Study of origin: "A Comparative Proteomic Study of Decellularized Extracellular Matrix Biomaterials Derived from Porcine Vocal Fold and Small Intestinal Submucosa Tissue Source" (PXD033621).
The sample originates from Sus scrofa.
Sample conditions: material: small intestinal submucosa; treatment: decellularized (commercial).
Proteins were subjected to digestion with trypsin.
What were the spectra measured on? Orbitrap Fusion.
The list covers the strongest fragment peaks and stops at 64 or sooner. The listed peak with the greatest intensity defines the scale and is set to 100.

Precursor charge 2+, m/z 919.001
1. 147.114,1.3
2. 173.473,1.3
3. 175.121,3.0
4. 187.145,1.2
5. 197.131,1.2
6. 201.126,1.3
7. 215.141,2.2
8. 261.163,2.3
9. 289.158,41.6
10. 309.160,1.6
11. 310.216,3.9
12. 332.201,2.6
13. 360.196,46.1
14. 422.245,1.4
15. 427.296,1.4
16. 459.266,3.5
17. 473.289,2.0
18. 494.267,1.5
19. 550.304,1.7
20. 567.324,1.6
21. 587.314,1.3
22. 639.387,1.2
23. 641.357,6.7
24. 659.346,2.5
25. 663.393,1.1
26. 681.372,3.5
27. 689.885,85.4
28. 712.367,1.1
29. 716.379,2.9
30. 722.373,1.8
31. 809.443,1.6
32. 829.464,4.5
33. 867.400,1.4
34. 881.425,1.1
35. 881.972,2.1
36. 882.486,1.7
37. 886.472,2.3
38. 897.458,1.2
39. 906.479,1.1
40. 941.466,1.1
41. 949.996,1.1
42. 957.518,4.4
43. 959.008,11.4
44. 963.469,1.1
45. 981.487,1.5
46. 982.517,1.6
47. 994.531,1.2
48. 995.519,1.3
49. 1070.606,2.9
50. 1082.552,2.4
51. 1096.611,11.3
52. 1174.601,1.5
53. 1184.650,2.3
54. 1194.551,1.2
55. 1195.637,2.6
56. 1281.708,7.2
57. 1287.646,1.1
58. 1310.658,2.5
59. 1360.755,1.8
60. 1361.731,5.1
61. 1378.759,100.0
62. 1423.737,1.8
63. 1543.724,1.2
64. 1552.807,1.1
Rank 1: [Formyl]-LFAVPPNLQLNEQGLR (prob. 85%)
Cleavages seen: 11 of 15
Fragment matches:
1. 147.114,1.3 (unassigned)
2. 173.473,1.3 (unassigned)
3. 175.121,3.0 (y1)
4. 187.145,1.2 (unassigned)
5. 197.131,1.2 (VP internal)
6. 201.126,1.3 (unassigned)
7. 215.141,2.2 (unassigned)
8. 261.163,2.3 (a2)
9. 289.158,41.6 (b2)
10. 309.160,1.6 (PPN internal)
11. 310.216,3.9 (unassigned)
12. 332.201,2.6 (a3)
13. 360.196,46.1 (b3)
14. 422.245,1.4 (PPNL internal)
15. 427.296,1.4 (unassigned)
16. 459.266,3.5 (b4)
17. 473.289,2.0 (y4)
18. 494.267,1.5 (unassigned)
19. 550.304,1.7 (PPNLQ internal)
20. 567.324,1.6 (unassigned)
21. 587.314,1.3 (unassigned)
22. 639.387,1.2 (unassigned)
23. 641.357,6.7 (y11²⁺)
24. 659.346,2.5 (unassigned)
25. 663.393,1.1 (PPNLQL internal)
26. 681.372,3.5 (y12-NH3²⁺)
27. 689.885,85.4 (y12²⁺)
28. 712.367,1.1 (unassigned)
29. 716.379,2.9 (y6)
30. 722.373,1.8 (unassigned)
31. 809.443,1.6 (unassigned)
32. 829.464,4.5 (y7)
33. 867.400,1.4 (unassigned)
34. 881.425,1.1 (unassigned)
35. 881.972,2.1 (unassigned)
36. 882.486,1.7 (unassigned)
37. 886.472,2.3 (unassigned)
38. 897.458,1.2 (unassigned)
39. 906.479,1.1 (unassigned)
40. 941.466,1.1 (unassigned)
41. 949.996,1.1 (unassigned)
42. 957.518,4.4 (y8)
43. 959.008,11.4 (unassigned)
44. 963.469,1.1 (unassigned)
45. 981.487,1.5 (unassigned)
46. 982.517,1.6 (unassigned)
47. 994.531,1.2 (unassigned)
48. 995.519,1.3 (unassigned)
49. 1070.606,2.9 (y9)
50. 1082.552,2.4 (unassigned)
51. 1096.611,11.3 (unassigned)
52. 1174.601,1.5 (unassigned)
53. 1184.650,2.3 (y10)
54. 1194.551,1.2 (unassigned)
55. 1195.637,2.6 (unassigned)
56. 1281.708,7.2 (y11)
57. 1287.646,1.1 (unassigned)
58. 1310.658,2.5 (unassigned)
59. 1360.755,1.8 (y12-H2O)
60. 1361.731,5.1 (y12-NH3)
61. 1378.759,100.0 (y12)
62. 1423.737,1.8 (unassigned)
63. 1543.724,1.2 (unassigned)
64. 1552.807,1.1 (unassigned)